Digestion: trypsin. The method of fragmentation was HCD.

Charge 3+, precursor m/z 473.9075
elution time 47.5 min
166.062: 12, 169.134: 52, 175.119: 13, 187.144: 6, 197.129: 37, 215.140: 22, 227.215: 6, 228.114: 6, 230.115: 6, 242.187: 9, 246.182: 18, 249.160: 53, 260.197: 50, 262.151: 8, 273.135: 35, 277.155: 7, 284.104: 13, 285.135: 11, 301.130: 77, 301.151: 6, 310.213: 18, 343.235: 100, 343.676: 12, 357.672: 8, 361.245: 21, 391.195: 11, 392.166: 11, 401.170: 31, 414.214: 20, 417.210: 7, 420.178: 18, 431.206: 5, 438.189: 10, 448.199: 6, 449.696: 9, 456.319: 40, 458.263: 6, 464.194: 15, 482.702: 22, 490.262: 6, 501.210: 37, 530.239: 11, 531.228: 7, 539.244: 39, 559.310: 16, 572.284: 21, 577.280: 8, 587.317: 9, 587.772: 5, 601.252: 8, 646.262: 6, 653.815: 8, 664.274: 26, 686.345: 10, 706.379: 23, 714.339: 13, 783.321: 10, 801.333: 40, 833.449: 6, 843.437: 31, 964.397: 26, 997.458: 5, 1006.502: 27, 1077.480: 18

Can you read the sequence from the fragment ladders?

The precursor at m/z 473.9075 with charge 3+ has a neutral mass of 1418.701 Da.

y-ion ladder, read starting at the C-terminus, from H2O plus a proton (19.018):
y2 246.182: +227.164 = possibly K + V (order not shown)
y3 343.235: +97.053 = P
y4 458.263: +115.028 = D
y5 559.310: +101.047 = T
y6 706.379: +147.069 = F
y7 843.437: +137.058 = H
y8 1006.502: +163.065 = Y
What is left from the last y ion to MH+: 413.21 = residues not identified by this step

The b-ion series, read from the N-terminus, with a start of 1.007 (one proton):
b2 277.155: +276.148 = possibly L/I + Y (order not shown)
b3 414.214: +137.059 = H
b4 577.280: +163.066 = Y
b5 714.339: +137.059 = H
b ion 1077.480: +363.141 = residues not identified by this step
Between the last b ion and the whole peptide (MH+ - H2O): 324.22 = residues not identified by this step

What the steps support is {276.148}HYHFTDP{227.164}; they leave the rest open.

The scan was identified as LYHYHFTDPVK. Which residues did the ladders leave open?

Gap 276.148 -> LY (276.147)
Gap 227.164 -> VK (227.163)
Peptide mass: 1418.698 Da (calculated).

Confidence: high, 99%
Ions assigned: {"246.182": "y2", "249.160": "a2", "277.155": "b2", "343.235": "y3", "357.672": "b5^2+", "414.214": "b3", "431.206": "b6^2+", "438.189": "int(HYH)", "448.199": "int(YHF)", "458.263": "y4", "464.194": "int(YHY)", "501.210": "int(HFTD)", "530.239": "b8-H2O^2+", "539.244": "b8^2+", "559.310": "y5", "572.284": "y9^2+", "577.280": "b4", "587.772": "b9^2+", "601.252": "int(YHYH)", "653.815": "y10^2+", "686.345": "a5", "706.379": "y6", "714.339": "b5", "843.437": "y7", "1006.502": "y8", "1077.480": "b8"}